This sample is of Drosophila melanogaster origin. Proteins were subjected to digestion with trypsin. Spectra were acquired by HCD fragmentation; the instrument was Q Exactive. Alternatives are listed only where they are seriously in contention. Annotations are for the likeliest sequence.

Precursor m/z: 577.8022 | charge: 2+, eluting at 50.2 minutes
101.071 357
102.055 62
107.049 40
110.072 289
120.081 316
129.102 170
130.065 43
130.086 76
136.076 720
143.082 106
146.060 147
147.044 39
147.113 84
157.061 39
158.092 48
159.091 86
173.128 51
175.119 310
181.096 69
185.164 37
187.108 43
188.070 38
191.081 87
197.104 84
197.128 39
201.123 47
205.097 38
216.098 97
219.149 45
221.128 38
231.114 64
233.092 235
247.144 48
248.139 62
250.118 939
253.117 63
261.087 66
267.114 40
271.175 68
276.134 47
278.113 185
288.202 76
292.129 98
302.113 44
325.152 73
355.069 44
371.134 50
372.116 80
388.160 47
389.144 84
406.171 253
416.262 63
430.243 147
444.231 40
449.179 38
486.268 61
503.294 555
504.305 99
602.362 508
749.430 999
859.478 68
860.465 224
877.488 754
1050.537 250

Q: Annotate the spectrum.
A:
175.119 → y1
288.202 → y2
416.262 → y3
503.294 → y4
602.362 → y5
749.430 → y6
877.488 → y7
278.113 → b2
406.171 → b3
158.092 → y1-NH3
271.175 → y2-NH3
486.268 → y4-NH3
859.478 → y7-H2O
860.465 → y7-NH3
430.243 → y7-H2O^2+
261.087 → b2-NH3
388.160 → b3-H2O
389.144 → b3-NH3
250.118 → a2
187.108 → int. VS
216.098 → int. SQ
219.149 → int. FV-CO
247.144 → int. FV
248.139 → int. QF-CO
276.134 → int. QF
292.129 → int. YQ
101.071 → imm. Q
120.081 → imm. F
136.076 → imm. Y

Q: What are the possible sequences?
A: NYQFVSQIR
Estimated probability: 99%

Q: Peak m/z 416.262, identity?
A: Peak at m/z 416.262, assigned y3: the last 3 residues (QIR), charge 1+.